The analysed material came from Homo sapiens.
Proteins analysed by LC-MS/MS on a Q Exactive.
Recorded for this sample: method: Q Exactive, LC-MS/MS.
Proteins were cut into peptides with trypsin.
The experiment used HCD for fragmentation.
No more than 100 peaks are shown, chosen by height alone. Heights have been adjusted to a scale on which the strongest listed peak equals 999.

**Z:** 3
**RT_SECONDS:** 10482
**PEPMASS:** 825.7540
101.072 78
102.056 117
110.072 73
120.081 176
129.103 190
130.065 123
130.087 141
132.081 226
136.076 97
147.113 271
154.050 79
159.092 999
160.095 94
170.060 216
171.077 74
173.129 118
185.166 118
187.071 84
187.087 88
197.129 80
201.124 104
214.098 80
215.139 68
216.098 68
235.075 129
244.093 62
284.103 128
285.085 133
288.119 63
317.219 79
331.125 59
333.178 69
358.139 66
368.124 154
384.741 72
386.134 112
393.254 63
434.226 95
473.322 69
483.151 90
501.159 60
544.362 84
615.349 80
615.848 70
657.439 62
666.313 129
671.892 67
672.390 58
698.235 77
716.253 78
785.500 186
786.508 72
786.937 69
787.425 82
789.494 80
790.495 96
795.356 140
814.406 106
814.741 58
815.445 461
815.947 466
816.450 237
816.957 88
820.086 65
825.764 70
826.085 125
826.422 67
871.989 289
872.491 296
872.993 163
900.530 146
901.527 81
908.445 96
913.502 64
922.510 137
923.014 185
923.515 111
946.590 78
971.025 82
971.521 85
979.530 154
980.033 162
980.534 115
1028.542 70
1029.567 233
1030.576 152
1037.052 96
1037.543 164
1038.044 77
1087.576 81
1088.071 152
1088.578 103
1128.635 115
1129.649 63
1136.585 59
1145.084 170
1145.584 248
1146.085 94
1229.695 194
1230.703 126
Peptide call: WN(deam)TDNTLGTEITVEDQLARGLK - probable, 85%; WNTDN(deam)TLGTEITVEDQLARGLK - outside chance, 15%
The doubt is over which residue is modified.
Modifications: deamidation on N2 | Precursor mass error: +4.6 ppm | Matched intensity: 72% | Protein match: Non-selective voltage-gated ion channel VDAC1 (VDAC1, P21796) | Location: 75-96 | Observed mass: 2474.240 Da
Fragment annotation (best match):
immonium Q 101.072
immonium E 102.056
y1-H2O 129.103
y1-NH3 130.087
y1 147.113
immonium W 159.092
immonium W iso1 160.095
TV-CO internal 173.129
TL-H2O internal 197.129
TV internal 201.124
TL internal 215.139
NT internal 216.098
DQ internal 244.093
b2-H2O 284.103
b2-NH3 285.085
GTE internal 288.119
y3 317.219
TDN internal 331.125
y7-NH3++ 384.741
b3-NH3 386.134
y7++ 393.254
y4 473.322
b4-NH3 501.159
y5 544.362
y11++ 615.349
y11++ iso1 615.848
y6 657.439
y12++ 671.892
y12++ iso1 672.390
b6-NH3 716.253
y7 785.500
y7 iso1 786.508
y14++ 786.937
y15++ 815.445
y15++ iso1 815.947
y15++ iso2 816.450
y15++ iso3 816.957
p-NH3+++ 820.086
y16++ 871.989
y16++ iso1 872.491
y16++ iso2 872.993
y8 900.530
y8 iso1 901.527
y17-H2O++ 913.502
y17++ 922.510
y17++ iso1 923.014
y17++ iso2 923.515
y18-NH3++ 971.025
y18-NH3++ iso1 971.521
y18++ 979.530
y18++ iso1 980.033
y18++ iso2 980.534
y19-NH3++ 1028.542
y9 1029.567
y9 iso1 1030.576
y19++ 1037.052
y20++ 1087.576
y20++ iso1 1088.071
y20++ iso2 1088.578
y10 1128.635
y21-NH3++ 1136.585
y21++ 1145.084
y21++ iso1 1145.584
y21++ iso2 1146.085
y11 1229.695
y11 iso1 1230.703